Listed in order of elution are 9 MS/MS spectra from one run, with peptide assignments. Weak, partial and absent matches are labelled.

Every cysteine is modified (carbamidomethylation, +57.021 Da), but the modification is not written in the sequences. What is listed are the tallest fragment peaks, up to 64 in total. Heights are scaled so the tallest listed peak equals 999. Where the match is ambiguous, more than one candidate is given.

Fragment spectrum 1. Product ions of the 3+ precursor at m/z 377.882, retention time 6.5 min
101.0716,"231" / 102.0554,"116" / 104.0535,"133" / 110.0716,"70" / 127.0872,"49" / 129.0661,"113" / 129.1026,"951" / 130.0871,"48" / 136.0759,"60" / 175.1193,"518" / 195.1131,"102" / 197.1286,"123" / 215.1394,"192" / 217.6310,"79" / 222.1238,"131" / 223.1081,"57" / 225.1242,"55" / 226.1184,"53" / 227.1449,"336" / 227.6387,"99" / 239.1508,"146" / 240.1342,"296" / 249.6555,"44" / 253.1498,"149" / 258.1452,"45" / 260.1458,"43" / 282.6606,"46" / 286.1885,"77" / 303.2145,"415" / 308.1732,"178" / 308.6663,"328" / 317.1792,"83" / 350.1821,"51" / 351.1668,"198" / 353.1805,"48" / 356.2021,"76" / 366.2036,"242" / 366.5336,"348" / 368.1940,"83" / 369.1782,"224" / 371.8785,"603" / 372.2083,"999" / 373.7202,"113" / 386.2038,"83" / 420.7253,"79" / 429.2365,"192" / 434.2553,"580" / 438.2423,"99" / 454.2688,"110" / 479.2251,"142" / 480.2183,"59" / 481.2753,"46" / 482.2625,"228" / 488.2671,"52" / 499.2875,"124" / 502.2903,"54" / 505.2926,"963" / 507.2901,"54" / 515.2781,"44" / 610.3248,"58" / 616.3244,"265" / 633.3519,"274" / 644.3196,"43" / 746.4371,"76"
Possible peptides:
1) QKEIQAMKR, probability 0.99
Monoisotopic mass: 1130.6230 Da
Bond coverage: 8 of 8
Observed mass: 1130.624 Da
Order not fixed by the main ion series: none
Marked peaks: 175.1193 y1, 303.2145 y2, 434.2553 y3, 217.6310 y3++, 505.2926 y4, 253.1498 y4++, 633.3519 y5, 317.1792 y5++, 746.4371 y6, 373.7202 y6++, 438.2423 y7++, 502.2903 y8++, 386.2038 b3, 499.2875 b4, 286.1885 y2-NH3, 488.2671 y4-NH3, 616.3244 y5-NH3, 308.6663 y5-NH3++, 429.2365 y7-H2O++, 239.1508 b2-H2O, 240.1342 b2-NH3, 368.1940 b3-H2O, 369.1782 b3-NH3, 481.2753 b4-H2O, 482.2625 b4-NH3, 610.3248 b5-NH3, 101.0716 a1, 371.8785 prec-H2O+++, 372.2083 prec-NH3+++, 258.1452 int KE, 102.0554 immonium E, 104.0535 immonium M

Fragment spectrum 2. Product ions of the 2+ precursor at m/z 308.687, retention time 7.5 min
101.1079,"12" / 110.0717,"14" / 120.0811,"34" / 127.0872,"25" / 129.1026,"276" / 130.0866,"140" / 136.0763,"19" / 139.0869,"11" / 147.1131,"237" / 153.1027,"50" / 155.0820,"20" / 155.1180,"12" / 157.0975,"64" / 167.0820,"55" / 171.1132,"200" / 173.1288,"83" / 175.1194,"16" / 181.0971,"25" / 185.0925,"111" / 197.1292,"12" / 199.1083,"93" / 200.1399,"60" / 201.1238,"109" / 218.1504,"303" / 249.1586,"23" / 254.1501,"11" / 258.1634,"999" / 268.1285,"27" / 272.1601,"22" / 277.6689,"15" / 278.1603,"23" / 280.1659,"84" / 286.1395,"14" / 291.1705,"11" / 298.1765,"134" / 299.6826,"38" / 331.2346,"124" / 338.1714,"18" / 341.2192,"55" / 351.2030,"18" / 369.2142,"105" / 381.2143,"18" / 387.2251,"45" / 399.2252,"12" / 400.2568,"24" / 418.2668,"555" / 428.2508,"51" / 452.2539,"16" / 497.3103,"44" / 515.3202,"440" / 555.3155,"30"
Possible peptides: unknown
Observed mass: 615.359 Da

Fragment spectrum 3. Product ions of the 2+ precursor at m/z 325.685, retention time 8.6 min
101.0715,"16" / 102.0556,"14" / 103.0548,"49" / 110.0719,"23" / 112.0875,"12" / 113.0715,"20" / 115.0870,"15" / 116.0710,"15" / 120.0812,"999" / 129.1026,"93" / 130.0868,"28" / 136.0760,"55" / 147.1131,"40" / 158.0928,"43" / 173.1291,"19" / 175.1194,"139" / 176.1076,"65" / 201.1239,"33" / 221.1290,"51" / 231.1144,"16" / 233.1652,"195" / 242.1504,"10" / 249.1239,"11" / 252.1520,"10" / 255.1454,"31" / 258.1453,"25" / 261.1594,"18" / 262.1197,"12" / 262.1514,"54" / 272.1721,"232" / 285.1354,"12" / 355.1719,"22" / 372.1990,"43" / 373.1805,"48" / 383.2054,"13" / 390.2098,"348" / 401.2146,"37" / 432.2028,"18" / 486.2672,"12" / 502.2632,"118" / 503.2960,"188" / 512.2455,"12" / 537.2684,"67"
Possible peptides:
1) IPGGGHL, probability 0.45
2) other, probability 0.55
Observed mass: 649.355 Da
Marked peaks: 383.2054 y4, 537.2684 y6, 110.0719 immonium H

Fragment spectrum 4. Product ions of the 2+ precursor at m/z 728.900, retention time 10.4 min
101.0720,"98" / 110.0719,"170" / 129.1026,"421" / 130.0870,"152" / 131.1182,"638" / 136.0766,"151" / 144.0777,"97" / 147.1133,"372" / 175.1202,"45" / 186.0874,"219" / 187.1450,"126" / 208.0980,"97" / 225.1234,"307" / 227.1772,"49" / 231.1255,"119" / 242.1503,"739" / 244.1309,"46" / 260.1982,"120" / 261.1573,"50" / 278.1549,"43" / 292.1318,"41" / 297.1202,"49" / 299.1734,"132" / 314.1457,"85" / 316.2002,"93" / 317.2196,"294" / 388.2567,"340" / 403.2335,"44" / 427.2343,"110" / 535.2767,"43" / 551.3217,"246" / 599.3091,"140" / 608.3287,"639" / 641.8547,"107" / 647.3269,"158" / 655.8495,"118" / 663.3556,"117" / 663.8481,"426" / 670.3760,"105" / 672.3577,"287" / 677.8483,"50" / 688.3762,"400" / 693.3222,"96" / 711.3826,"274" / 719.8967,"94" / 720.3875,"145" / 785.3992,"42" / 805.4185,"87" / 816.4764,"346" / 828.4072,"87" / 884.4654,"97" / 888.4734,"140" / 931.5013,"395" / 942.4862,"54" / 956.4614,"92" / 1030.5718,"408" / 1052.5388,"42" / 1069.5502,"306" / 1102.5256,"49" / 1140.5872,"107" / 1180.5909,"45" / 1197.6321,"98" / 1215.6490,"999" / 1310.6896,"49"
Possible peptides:
1) LQGQVDKHYAGLK, probability 0.99
Monoisotopic mass: 1455.7834 Da
Bond coverage: 12 of 12
Observed mass: 1455.785 Da
Order not fixed by the main ion series: none
Marked peaks: 147.1133 y1, 260.1982 y2, 317.2196 y3, 388.2567 y4, 551.3217 y5, 688.3762 y6, 816.4764 y7, 931.5013 y8, 1030.5718 y9, 1215.6490 y11, 608.3287 y11++, 672.3577 y12++, 242.1503 b2, 299.1734 b3, 427.2343 b4, 1069.5502 b9, 535.2767 b9++, 1140.5872 b10, 599.3091 b11++, 1310.6896 b12, 655.8495 b12++, 129.1026 y1-H2O, 130.0870 y1-NH3, 1197.6321 y11-H2O, 663.3556 y12-H2O++, 663.8481 y12-NH3++, 225.1234 b2-NH3, 888.4734 b8-H2O, 1180.5909 b11-NH3, 647.3269 b12-NH3++, 719.8967 prec-H2O++, 720.3875 prec-NH3++, 186.0874 int QG, 244.1309 int DK, 292.1318 int YAG, 314.1457 int QGQ, 101.0720 immonium Q, 110.0719 immonium H, 136.0766 immonium Y

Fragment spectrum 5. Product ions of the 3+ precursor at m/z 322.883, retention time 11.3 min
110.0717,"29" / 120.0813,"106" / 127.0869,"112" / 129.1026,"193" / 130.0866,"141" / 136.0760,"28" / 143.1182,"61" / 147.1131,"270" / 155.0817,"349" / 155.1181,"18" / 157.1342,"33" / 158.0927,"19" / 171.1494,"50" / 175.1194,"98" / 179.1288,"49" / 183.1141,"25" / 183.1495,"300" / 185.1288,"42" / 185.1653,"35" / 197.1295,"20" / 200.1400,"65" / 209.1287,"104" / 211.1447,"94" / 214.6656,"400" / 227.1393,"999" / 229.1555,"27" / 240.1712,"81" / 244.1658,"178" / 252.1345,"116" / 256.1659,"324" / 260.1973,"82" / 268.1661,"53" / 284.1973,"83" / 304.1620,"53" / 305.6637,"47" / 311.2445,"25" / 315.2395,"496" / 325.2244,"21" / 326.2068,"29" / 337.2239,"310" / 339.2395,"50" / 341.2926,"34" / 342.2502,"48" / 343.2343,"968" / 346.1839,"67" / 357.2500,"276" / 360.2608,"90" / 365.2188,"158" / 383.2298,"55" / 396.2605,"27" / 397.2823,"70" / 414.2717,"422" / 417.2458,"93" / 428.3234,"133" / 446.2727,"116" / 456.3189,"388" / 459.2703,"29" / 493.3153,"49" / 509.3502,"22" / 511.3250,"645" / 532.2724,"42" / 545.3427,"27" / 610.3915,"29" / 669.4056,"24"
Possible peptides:
1) TIAPKIVPK, probability 0.98
Monoisotopic mass: 965.6274 Da
Bond coverage: 5 of 8
Observed mass: 965.627 Da
Order not fixed by the main ion series: T1-P4
Marked peaks: 147.1131 y1, 244.1658 y2, 343.2343 y3, 456.3189 y4, 383.2298 b4, 511.3250 b5, 256.1659 b5++, 129.1026 y1-H2O, 130.0866 y1-NH3, 227.1393 y2-NH3, 325.2244 y3-H2O, 326.2068 y3-NH3, 284.1973 y5-NH3++, 197.1295 b2-H2O, 268.1661 b3-H2O, 365.2188 b4-H2O, 493.3153 b5-H2O, 157.1342 int IA-CO, 185.1288 int IA, 339.2395 int PKI

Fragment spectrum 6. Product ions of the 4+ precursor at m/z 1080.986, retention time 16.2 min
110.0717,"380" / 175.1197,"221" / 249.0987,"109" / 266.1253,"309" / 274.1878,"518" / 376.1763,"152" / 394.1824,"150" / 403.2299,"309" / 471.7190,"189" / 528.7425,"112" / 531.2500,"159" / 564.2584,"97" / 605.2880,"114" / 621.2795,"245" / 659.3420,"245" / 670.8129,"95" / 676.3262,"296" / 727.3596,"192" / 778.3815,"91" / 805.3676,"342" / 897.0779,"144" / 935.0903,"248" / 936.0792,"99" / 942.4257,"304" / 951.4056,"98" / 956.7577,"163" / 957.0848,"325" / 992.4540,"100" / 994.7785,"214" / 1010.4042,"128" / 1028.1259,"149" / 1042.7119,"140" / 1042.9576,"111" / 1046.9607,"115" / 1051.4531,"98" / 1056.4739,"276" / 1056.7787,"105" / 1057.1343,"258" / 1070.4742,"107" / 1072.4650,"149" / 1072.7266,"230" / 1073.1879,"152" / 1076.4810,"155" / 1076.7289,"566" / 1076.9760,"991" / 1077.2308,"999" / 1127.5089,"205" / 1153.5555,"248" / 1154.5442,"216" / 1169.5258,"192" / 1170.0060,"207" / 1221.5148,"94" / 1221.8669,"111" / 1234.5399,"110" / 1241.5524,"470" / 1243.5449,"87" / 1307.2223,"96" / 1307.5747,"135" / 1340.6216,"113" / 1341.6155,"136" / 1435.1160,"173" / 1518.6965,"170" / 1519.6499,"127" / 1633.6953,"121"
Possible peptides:
1) HQQHKHEIDSYDDRFQSADETGQDLVNANHEASDEVR, probability 0.99
Monoisotopic mass: 4319.9089 Da
Bond coverage: 21 of 36
Observed mass: 4319.915 Da
Order not fixed by the main ion series: H1-Q2, H6-D9, S10-D12, R14-S17, A18-D19, E20-D24, S33-D34
Marked peaks: 175.1197 y1, 274.1878 y2, 403.2299 y3, 605.2880 y5, 676.3262 y6, 805.3676 y7, 942.4257 y8, 471.7190 y8++, 1056.4739 y9, 528.7425 y9++, 1127.5089 y10, 564.2584 y10++, 1241.5524 y11, 621.2795 y11++, 1340.6216 y12, 670.8129 y12++, 727.3596 y13++, 992.4540 y18++, 935.0903 y25+++, 1056.7787 y28+++, 1221.5148 y32+++, 266.1253 b2, 394.1824 b3, 531.2500 b4, 659.3420 b5, 1153.5555 b9, 1518.6965 b12, 1633.6953 b13, 1076.4810 b17++, 1169.5258 b19++, 956.7577 b24+++, 1076.9760 y20-NH3++, 249.0987 b2-NH3, 376.1763 b3-H2O, 778.3815 b6-H2O, 1076.7289 prec-NH3++++, 110.0717 immonium H, 957.0848 b24+++ 13C, 1341.6155 y12 13C

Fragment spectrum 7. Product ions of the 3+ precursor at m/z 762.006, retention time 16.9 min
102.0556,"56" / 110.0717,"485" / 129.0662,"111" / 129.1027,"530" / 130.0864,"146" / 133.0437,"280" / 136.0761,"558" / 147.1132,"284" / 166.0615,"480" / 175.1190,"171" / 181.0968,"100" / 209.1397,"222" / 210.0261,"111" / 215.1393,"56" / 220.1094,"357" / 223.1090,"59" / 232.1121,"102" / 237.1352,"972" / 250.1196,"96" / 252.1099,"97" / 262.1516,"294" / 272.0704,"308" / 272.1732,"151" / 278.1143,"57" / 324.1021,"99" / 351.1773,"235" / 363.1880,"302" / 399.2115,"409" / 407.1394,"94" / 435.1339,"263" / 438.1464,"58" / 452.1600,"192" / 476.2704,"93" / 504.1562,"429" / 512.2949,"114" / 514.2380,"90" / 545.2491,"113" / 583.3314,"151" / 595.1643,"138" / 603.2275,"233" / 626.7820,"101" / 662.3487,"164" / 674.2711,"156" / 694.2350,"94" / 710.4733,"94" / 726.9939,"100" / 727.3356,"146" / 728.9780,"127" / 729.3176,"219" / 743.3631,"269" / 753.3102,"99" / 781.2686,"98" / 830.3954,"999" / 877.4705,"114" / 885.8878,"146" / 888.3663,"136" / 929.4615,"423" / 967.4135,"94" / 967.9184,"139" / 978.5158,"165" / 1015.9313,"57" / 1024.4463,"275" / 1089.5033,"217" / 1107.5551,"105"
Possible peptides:
1) VHNYCVDCEETSKWITDK, probability 0.99
Monoisotopic mass: 2282.9936 Da
Bond coverage: 13 of 17
Observed mass: 2282.996 Da
Order not fixed by the main ion series: V6-D7, C8-E9, S12-K13, T16-D17
Marked peaks: 147.1132 y1, 363.1880 y3, 476.2704 y4, 662.3487 y5, 877.4705 y7, 978.5158 y8, 1107.5551 y9, 885.8878 y14++, 967.4135 y15++, 1024.4463 y16++, 728.9780 y17+++, 237.1352 b2, 351.1773 b3, 514.2380 b4, 674.2711 b5, 888.3663 b7, 129.1027 y1-H2O, 130.0864 y1-NH3, 1015.9313 y16-NH3++, 209.1397 a2, 438.1464 int NYC, 102.0556 immonium E, 110.0717 immonium H, 133.0437 immonium C(cam), 136.0761 immonium Y, 729.3176 y17+++ 13C, 967.9184 y15++ 13C

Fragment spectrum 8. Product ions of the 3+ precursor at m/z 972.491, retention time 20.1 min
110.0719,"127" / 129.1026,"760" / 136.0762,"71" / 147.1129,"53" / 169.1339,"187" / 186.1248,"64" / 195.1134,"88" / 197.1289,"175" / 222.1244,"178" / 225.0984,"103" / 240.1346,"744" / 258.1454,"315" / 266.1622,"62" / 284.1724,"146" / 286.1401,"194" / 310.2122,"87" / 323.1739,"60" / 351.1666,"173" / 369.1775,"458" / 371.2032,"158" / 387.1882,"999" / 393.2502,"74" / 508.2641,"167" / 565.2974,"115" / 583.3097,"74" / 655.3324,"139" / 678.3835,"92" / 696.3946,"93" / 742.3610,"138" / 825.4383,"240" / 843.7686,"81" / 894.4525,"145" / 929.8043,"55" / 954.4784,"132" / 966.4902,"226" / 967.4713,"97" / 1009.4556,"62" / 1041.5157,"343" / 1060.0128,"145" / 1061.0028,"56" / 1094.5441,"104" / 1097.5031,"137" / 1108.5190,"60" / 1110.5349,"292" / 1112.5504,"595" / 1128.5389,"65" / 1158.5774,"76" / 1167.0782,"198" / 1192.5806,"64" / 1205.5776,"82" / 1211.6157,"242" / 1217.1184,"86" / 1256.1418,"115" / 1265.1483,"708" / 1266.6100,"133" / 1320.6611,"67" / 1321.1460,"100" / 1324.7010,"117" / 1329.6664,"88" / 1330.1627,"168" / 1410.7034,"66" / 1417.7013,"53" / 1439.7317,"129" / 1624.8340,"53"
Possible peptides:
1) EKEPVLTSEDYGKDLVASEGLFHSHK, probability 0.99
Monoisotopic mass: 2914.4349 Da
Bond coverage: 19 of 25
Observed mass: 2914.451 Da
Order not fixed by the main ion series: E1-K2, P4-V5, S8-D10, G12-K13, G20-L21
Marked peaks: 147.1129 y1, 284.1724 y2, 371.2032 y3, 508.2641 y4, 655.3324 y5, 825.4383 y7, 954.4784 y8, 1041.5157 y9, 1112.5504 y10, 1211.6157 y11, 1324.7010 y12, 1439.7317 y13, 1624.8340 y15, 894.4525 y16++, 1060.0128 y19++, 1110.5349 y20++, 1167.0782 y21++, 1265.1483 y23++, 1329.6664 y24++, 258.1454 b2, 387.1882 b3, 583.3097 b5, 696.3946 b6, 1128.5389 b10, 129.1026 y1-H2O, 266.1622 y2-H2O, 1094.5441 y10-H2O, 1256.1418 y23-H2O++, 1320.6611 y24-H2O++, 1321.1460 y24-NH3++, 240.1346 b2-H2O, 369.1775 b3-H2O, 565.2974 b5-H2O, 678.3835 b6-H2O, 966.4902 prec-H2O+++, 169.1339 int PV-CO, 186.1248 int GK, 197.1289 int PV, 225.0984 int HS, 310.2122 int PVL, 110.0719 immonium H, 136.0762 immonium Y, 1330.1627 y24++ 13C

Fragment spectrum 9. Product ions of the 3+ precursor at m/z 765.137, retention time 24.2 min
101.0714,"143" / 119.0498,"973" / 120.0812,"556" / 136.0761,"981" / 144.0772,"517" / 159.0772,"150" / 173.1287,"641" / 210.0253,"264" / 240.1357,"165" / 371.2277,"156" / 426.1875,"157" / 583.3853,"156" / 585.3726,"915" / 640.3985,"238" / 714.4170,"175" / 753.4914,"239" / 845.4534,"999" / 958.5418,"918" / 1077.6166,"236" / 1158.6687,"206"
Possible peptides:
1) ISGLLVAVLVGLSILMEPILSR, probability 0.90
Monoisotopic mass: 2292.3855 Da
Bond coverage: 8 of 21
Observed mass: 2292.389 Da
Order not fixed by the main ion series: I1-L4, L5-V6, A7-V8, L9-L12, S13-I14, P18-R22
Marked peaks: 585.3726 y5, 714.4170 y6, 845.4534 y7, 958.5418 y8, 1158.6687 y10, 371.2277 b4, 583.3853 b6, 753.4914 b8, 240.1357 b3-H2O, 173.1287 a2

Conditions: The proteins were cleaved with trypsin. Tandem mass spectra were obtained on Q Exactive Plus.